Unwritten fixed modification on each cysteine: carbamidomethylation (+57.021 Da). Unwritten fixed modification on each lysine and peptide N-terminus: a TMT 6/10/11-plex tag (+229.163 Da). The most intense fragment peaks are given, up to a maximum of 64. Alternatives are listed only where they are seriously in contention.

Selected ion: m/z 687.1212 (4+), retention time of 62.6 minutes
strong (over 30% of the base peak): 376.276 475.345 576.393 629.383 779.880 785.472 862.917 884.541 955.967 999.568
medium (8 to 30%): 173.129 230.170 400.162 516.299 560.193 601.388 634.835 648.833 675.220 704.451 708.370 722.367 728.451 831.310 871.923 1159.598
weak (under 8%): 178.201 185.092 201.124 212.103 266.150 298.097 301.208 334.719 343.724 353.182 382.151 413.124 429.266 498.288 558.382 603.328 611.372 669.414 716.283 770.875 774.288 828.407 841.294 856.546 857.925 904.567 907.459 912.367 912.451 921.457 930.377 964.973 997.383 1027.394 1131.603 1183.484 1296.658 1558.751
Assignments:
376.276 y1 +K
475.345 y2 +V
576.393 y3 +T
704.451 y4 +Q
904.567 y6 +SL
301.208 b1 +A
429.266 b3 +GA
516.299 b4 +S
629.383 b5 +I
728.451 b6 +V
785.472 b7 +G
884.541 b8 +V
999.568 b9 +N[Deamidated]
1159.598 b10 +C
1296.658 b11 +H
648.833 b11²⁺
722.367 b12²⁺ +F
1558.751 b13 +D
779.880 b13²⁺
828.407 b14²⁺ +P
871.923 b15²⁺ +S
921.457 b16²⁺ +V
964.973 b17²⁺ +S
558.382 y3-H2O
343.724 y4-H2O²⁺
498.288 b4-H2O
611.372 b5-H2O
770.875 b13-H2O²⁺
862.917 b15-H2O²⁺
912.451 b16-H2O²⁺
955.967 b17-H2O²⁺
601.388 a5
856.546 a8
1131.603 a10
173.129 internal SI-CO
185.092 internal PS
201.124 internal SI
298.097 internal CH
400.162 internal HFD
413.124 internal N[Deamidated]CH
560.193 internal N[Deamidated]CHF
230.170 tag ion
Suggested sequence: AGASIVGVN[Deamidated]CHFDPSVSLQTVK
Estimated confidence: confident
Alternative assignments: none found
Chemical formula: C115[13C]8H199N29[15N]2O37S
Calculated mass: 2744.4573 Da
Matched intensity: 86%
Protein's organism: Mus musculus
Observed mass: 2744.456 Da
Order taken from the database: G2-A3

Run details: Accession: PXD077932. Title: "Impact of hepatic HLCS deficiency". The origin of the sample is Mus musculus. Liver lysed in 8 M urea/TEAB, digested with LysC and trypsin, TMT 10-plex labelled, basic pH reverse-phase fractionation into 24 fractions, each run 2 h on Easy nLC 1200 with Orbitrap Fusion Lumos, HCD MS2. Proteins were digested with trypsin. MS instrument: Orbitrap Fusion Lumos | fragmentation: HCD.